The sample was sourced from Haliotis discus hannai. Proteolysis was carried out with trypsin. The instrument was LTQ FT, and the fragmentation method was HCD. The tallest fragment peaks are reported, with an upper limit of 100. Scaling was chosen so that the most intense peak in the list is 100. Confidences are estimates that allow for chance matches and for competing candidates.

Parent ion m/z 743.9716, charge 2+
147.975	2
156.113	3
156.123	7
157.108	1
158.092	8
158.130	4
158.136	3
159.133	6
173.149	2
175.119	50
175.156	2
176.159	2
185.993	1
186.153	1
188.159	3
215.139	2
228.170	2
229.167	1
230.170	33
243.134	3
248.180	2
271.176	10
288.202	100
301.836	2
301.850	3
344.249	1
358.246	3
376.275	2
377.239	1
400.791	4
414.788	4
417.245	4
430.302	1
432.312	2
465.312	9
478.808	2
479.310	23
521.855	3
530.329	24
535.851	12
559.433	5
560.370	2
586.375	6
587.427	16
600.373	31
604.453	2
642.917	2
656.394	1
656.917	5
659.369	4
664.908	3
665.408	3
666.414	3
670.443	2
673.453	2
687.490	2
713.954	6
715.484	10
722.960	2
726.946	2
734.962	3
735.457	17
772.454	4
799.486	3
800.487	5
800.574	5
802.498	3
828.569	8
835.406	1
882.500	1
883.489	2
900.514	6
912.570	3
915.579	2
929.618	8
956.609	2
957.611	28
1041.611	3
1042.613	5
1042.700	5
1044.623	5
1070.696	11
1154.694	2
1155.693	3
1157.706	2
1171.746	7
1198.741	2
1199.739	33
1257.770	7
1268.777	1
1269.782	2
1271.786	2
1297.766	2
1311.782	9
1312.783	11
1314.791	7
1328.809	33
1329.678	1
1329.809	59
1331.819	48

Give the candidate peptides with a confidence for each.
1. [+229.1629]-K[+229.1629]QLEIEIR | secure

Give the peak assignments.
y1 at 175.119; y2 at 288.202; y3 at 417.245; y4 at 530.329; y5 at 659.369; y6 at 772.454; y7 at 900.514; b1 at 587.427; b2 at 715.484; b3 at 828.569; b4 at 957.611; b4 2+ at 479.310; b5 at 1070.696; b5 2+ at 535.851; b6 at 1199.739; b6 2+ at 600.373; b7 2+ at 656.917; y1-H2O at 157.108; y1-NH3 at 158.092; y2-NH3 at 271.176; y7-H2O at 882.500; y7-NH3 at 883.489; a1 at 559.433; a2 at 687.490; a3 at 800.574; a4 at 929.618; a5 at 1042.700; a6 at 1171.746; p-H2O 2+ at 734.962; p-NH3 2+ at 735.457; int. LE-CO at 215.139; int. LE at 243.134; tag ion at 230.170

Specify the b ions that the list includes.
b1, b2, b3, b4, b5, b6 and b7.